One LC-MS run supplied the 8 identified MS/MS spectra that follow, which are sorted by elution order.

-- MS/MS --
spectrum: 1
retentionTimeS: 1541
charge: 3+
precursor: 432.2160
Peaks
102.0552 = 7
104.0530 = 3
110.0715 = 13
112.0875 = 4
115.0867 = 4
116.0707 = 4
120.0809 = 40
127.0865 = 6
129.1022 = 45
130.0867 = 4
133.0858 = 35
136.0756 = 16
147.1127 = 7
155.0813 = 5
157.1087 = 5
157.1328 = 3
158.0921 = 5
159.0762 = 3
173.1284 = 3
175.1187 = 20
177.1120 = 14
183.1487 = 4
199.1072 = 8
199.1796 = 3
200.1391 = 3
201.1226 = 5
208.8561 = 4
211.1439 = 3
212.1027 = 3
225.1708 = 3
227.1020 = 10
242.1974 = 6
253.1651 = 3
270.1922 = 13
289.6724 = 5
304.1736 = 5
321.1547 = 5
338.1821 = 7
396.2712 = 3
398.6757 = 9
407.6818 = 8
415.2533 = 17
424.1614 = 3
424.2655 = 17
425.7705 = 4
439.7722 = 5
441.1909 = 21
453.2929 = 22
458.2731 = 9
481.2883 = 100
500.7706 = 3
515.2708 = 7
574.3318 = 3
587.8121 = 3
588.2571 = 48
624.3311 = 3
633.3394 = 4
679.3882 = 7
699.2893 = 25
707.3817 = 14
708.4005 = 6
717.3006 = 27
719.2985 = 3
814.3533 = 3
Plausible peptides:
1) RIPGGPEFCYR: probable, 90%
Explained peaks: 102.0552: Imm-E, 112.0875: Imm-R-17, 120.0809: Imm-F, 127.0865: b2-17(2+), 136.0756: Imm-Y, 155.0813: int PG, 157.1087: y1-18, 158.0921: y1-17, 175.1187: y1, 183.1487: int IP-28, 199.1072: int PE-28, 211.1439: int IP, 212.1027: int PGG, 227.1020: int PE, 242.1974: a2, 253.1651: b2-17, 270.1922: b2, 289.6724: b6(2+), 321.1547: y2-17, 338.1821: y2, 396.2712: a4, 398.6757: y6-18(2+), 407.6818: y6(2+), 424.1614: y3-17, 424.2655: b4, 441.1909: y3, 453.2929: a5, 481.2883: b5, 588.2571: y4, 679.3882: a7, 699.2893: y5-18, 707.3817: b7, 717.3006: y5, 814.3533: y6

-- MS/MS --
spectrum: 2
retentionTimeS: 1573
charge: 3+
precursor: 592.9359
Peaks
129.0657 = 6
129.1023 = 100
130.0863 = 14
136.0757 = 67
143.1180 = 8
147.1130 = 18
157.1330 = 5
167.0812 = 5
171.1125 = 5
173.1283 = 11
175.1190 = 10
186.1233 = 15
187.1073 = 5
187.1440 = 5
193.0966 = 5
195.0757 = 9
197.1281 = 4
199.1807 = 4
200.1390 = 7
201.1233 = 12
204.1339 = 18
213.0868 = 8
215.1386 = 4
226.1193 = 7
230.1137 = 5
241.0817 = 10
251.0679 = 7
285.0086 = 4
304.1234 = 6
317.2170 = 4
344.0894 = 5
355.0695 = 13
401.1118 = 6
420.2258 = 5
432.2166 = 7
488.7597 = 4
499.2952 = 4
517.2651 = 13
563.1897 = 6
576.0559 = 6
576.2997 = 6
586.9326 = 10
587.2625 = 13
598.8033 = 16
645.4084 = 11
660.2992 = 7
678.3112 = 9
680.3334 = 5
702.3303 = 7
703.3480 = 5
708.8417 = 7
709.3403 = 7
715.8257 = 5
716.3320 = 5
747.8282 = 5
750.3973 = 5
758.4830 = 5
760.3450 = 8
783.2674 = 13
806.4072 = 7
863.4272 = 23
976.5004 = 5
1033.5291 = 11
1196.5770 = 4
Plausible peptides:
1) QECGYYGIGKEECLGK: probable, 90%
Explained peaks: 129.1023: y1-18, 130.0863: y1-17, 136.0757: Imm-Y, 143.1180: int GI-28, 147.1130: y1, 171.1125: int GI, 186.1233: y2-18, 187.1073: y2-17, 204.1339: y2, 230.1137: a2, 241.0817: b2-17, 317.2170: y3, 344.0894: b3-17, 401.1118: b4-17, 420.2258: y4, 432.2166: y8(2+), 488.7597: y9(2+), 517.2651: y10(2+), 563.1897: b5-18, 586.9326: precursor-18(3+), 587.2625: precursor-17(3+), 598.8033: y11(2+), 660.2992: y6-18, 678.3112: y6, 680.3334: y12(2+), 708.8417: y13(2+), 709.3403: y13(2+)+i, 760.3450: y14(2+), 783.2674: b7-18, 806.4072: y7, 863.4272: y8, 976.5004: y9, 1033.5291: y10, 1196.5770: y11

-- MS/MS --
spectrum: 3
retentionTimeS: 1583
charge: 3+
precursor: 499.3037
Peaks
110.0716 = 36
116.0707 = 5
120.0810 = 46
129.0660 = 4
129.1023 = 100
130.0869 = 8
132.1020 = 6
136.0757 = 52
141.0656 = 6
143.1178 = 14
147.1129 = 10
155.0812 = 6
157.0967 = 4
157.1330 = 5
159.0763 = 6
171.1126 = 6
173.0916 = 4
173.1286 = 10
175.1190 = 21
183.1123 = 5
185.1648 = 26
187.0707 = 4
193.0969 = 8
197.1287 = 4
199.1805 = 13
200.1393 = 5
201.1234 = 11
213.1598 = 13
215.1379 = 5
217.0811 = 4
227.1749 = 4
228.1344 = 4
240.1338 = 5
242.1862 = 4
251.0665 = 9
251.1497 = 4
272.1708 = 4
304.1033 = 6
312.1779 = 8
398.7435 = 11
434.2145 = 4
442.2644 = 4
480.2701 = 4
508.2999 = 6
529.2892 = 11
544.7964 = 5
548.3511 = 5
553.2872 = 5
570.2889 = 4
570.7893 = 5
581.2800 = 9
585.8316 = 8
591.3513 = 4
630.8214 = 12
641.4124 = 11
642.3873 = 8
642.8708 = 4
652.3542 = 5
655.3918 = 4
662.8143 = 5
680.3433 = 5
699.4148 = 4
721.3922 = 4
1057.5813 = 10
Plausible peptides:
1) LVIISNNTPQLRK: probable, 90%
Explained peaks: 129.1023: y1-18, 130.0869: y1-17, 147.1129: y1, 185.1648: a2, 200.1393: y3-17(2+), 213.1598: b2, 529.2892: y9(2+), 585.8316: y10(2+), 641.4124: y5, 642.3873: y11(2+), 1057.5813: y9

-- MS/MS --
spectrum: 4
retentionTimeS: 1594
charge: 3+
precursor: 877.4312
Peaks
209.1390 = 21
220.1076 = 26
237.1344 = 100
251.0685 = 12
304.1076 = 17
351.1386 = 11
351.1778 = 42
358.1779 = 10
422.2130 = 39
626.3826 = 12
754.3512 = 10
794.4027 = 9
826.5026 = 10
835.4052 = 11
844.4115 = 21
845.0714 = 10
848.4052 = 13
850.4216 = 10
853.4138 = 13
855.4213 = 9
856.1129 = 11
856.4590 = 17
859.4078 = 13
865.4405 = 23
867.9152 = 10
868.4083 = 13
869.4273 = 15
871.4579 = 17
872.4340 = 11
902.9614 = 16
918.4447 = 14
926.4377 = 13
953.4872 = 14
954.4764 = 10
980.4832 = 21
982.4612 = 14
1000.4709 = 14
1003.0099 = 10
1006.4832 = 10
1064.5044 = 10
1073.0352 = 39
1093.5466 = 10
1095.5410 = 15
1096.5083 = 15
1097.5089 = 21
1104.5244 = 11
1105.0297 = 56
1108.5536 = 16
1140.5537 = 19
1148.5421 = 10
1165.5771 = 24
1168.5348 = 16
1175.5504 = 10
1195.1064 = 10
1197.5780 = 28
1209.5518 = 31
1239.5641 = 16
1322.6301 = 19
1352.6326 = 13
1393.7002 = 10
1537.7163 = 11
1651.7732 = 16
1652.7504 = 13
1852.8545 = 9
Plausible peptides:
1) VHNAPIM[+15.9949]SLNSQLNDDAQRYAEK: probable, 90%
Explained peaks: 209.1390: a2, 237.1344: b2, 351.1778: b3, 358.1779: int PIM[+15.9949], 422.2130: b4, 794.4027: y6, 848.4052: b8-18, 865.4405: y7, 926.4377: y16(2+), 980.4832: y8, 1073.0352: y19-64(2+), 1093.5466: b10, 1096.5083: y19-17(2+), 1105.0297: y19(2+), 1108.5536: y20-64(2+), 1140.5537: y20(2+), 1165.5771: y21-64(2+), 1197.5780: y21(2+), 1209.5518: y10, 1322.6301: y11, 1537.7163: y13, 1651.7732: y14

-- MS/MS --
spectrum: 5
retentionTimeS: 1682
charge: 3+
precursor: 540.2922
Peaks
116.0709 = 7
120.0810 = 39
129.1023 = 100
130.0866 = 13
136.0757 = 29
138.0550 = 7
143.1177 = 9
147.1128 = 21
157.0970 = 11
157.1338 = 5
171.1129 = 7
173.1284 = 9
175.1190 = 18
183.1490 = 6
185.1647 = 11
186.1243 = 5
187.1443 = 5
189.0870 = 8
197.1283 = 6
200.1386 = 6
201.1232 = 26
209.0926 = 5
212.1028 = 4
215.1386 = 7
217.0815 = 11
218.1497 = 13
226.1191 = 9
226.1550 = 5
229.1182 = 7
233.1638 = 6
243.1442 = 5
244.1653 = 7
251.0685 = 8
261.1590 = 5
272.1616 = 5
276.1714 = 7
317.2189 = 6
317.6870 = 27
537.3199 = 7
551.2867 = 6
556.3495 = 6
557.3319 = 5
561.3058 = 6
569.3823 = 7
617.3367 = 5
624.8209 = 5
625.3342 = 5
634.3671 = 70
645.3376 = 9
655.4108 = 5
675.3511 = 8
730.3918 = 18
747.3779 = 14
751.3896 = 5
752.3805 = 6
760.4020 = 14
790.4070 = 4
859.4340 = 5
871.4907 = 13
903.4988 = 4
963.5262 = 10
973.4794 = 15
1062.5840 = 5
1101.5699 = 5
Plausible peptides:
1) VGLTFKNEPNCVVAK: probable, 90%
Explained peaks: 120.0810: Imm-F, 129.1023: a2, 130.0866: y1-17, 143.1177: int GL-28, 147.1128: y1, 157.0970: b2, 171.1129: int GL, 187.1443: int LT-28, 197.1283: int LT-18, 200.1386: y2-18, 201.1232: y2-17, 212.1028: int PN, 215.1386: int LT, 218.1497: y2, 272.1616: int GLT, 276.1714: int FK, 317.2189: y3, 551.2867: y10(2+), 624.8209: y11(2+), 675.3511: y12(2+), 730.3918: y7, 751.3896: y14-18(2+), 760.4020: y14(2+), 859.4340: y8, 973.4794: y9, 1101.5699: y10
Looks chimeric with: NKITVVSEIPFSKR (3+, m/z 539.98): 175.1190: y1, 243.1442: b2, 556.3495: b5, 634.3671: y5, 655.4108: b6, 871.4907: b8, 963.5262: y8

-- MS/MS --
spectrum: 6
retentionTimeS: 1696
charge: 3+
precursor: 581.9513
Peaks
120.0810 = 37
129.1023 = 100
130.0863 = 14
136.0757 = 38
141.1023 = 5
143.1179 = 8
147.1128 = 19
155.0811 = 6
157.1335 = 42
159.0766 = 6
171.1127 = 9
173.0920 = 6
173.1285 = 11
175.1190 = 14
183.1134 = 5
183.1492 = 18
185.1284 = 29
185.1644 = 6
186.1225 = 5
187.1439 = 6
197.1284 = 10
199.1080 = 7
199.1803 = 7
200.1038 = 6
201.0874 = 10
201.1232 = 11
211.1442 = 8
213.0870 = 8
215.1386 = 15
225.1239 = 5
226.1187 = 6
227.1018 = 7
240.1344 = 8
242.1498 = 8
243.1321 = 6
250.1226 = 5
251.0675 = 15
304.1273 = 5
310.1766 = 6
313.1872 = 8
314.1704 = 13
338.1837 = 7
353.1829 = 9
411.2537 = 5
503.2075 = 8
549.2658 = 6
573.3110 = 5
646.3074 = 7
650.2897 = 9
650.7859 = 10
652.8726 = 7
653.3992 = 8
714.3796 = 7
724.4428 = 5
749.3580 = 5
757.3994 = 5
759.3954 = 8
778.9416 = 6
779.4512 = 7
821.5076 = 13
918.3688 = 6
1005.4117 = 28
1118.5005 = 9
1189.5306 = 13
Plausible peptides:
1) LAEIQAISCEHEVACK: probable, 90%
Explained peaks: 129.1023: y1-18, 130.0863: y1-17, 147.1128: y1, 157.1335: a2, 185.1284: b2, 250.1226: y2, 304.1273: y3-17, 313.1872: int IQA, 314.1704: b3, 503.2075: y9(2+), 549.2658: y5, 650.2897: y12-18(2+), 650.7859: y12-17(2+), 918.3688: y8, 1005.4117: y9, 1118.5005: y10, 1189.5306: y11

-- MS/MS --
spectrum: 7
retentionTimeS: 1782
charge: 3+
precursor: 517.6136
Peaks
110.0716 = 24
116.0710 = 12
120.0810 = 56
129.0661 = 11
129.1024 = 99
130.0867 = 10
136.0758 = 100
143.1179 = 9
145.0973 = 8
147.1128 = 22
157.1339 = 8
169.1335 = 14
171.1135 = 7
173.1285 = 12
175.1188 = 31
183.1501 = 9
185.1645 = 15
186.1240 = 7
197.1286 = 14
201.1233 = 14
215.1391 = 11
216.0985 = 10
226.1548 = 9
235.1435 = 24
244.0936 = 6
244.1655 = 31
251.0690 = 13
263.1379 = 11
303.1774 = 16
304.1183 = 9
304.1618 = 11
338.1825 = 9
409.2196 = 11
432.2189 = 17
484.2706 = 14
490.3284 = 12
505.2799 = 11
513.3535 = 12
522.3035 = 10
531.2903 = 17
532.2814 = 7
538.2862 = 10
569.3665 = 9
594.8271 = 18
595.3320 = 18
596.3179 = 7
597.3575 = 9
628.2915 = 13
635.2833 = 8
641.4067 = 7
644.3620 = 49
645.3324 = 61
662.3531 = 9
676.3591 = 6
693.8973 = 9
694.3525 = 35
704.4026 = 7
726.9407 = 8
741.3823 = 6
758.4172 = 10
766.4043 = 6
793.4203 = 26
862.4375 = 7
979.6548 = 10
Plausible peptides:
1) SIHALGDVINVEQR: secure, 99%
Explained peaks: 110.0716: Imm-H, 173.1285: a2, 175.1188: y1, 201.1233: b2, 303.1774: y2, 338.1825: b3, 409.2196: b4, 432.2189: y3, 522.3035: b5, 531.2903: y4, 645.3324: y5, 694.3525: b7, 741.3823: y6-17, 758.4172: y6, 793.4203: b8

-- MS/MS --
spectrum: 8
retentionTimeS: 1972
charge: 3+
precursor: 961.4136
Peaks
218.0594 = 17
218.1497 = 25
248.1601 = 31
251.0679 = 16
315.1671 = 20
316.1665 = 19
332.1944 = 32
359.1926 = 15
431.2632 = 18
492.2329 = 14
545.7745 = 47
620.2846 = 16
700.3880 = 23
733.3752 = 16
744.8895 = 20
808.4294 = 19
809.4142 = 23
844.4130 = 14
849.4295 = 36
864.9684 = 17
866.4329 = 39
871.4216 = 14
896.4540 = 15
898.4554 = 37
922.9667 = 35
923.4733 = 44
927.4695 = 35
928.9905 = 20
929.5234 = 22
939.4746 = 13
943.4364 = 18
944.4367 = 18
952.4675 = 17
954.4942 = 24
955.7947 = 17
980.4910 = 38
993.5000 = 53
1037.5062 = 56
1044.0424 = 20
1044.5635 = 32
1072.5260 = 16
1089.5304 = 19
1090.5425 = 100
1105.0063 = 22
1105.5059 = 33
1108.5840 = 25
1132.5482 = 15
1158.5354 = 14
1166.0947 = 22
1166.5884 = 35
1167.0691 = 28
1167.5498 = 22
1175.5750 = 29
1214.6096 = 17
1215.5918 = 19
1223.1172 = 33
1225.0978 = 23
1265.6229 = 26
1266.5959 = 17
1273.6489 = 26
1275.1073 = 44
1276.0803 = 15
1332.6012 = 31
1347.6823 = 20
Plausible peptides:
1) NCDCNGVCNDLNEERLPPYLQDETK: probable, 90%
Explained peaks: 218.0594: b2, 248.1601: y2, 359.1926: y3-18, 492.2329: y4, 545.7745: y9(2+), 620.2846: y5, 733.3752: y6, 744.8895: y12(2+), 809.4142: y13(2+), 866.4329: y14(2+), 922.9667: y15(2+), 923.4733: y15(2+)+i, 980.4910: y16(2+), 993.5000: y8, 1037.5062: y17(2+), 1072.5260: y9-18, 1090.5425: y9, 1158.5354: y20-17(2+), 1167.0691: y20(2+), 1266.5959: y22-18(2+)

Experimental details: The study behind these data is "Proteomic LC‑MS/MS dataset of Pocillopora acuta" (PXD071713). The specimen is from Pocillopora acuta. Pools of 10 larvae extracted with TFA and neutralised with Tris, reduced (TCEP), alkylated (chloroacetamide), trypsin-digested and C18-desalted. NanoLC on CSH C18 with a 45 min gradient, Q Exactive HF, positive ESI, Top20 DDA. Experimental condition: material: whole larvae (pool of 10); time: planula larva. The peptides result from digestion with trypsin. Fragment spectra were generated by HCD and measured on Q Exactive HF.